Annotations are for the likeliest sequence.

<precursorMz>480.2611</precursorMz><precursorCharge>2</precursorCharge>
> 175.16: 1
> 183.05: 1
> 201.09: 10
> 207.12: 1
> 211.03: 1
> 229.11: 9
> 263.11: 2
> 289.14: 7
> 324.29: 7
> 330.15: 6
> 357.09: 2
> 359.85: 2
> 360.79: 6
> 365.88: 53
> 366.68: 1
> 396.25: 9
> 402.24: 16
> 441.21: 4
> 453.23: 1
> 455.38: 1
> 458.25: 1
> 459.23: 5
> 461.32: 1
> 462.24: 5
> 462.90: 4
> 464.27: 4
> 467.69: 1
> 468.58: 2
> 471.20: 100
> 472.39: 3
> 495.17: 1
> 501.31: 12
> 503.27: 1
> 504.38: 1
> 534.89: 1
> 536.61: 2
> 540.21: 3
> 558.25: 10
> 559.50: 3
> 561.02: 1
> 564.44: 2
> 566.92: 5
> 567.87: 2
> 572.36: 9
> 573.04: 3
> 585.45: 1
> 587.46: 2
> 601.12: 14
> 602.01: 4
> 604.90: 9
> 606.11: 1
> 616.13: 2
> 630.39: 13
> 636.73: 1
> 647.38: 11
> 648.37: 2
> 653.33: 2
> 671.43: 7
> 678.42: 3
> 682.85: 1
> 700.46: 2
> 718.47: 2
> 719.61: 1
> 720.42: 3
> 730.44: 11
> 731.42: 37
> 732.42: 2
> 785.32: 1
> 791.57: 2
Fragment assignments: y2 = 289.14, y3 = 402.24, y4 = 501.31, y5 = 630.39, y6 = 731.42, b2 = 229.11, b3 = 330.15, b4 = 459.23, b5 = 558.25, b6 = 671.43, b4-H2O = 441.21, b5-H2O = 540.21, b6-H2O = 653.33, a2 = 201.09, parent-H2O++ = 471.20, y6 M+1 = 732.42
Likeliest peptide: DLTEVLNR
Confidence in the match: 99%
Modified residues: none
Elemental formula: C40H70N12O15
Calculated monoisotopic mass: 958.5084 Da
Precursor error: -0.7 ppm
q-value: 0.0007
From protein: Metallo-beta-lactamase family protein (SAMN02745229_03008, A0A1M6ARH5)
Taxon: Butyrivibrio fibrisolvens
Stretches of unproven order: D1-L2, N7-R8

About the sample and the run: Recorded for this sample: medium: YCFA medium. Protease: trypsin. Fragmented using CID. Expect fragment mass errors of up to 0.5 m/z.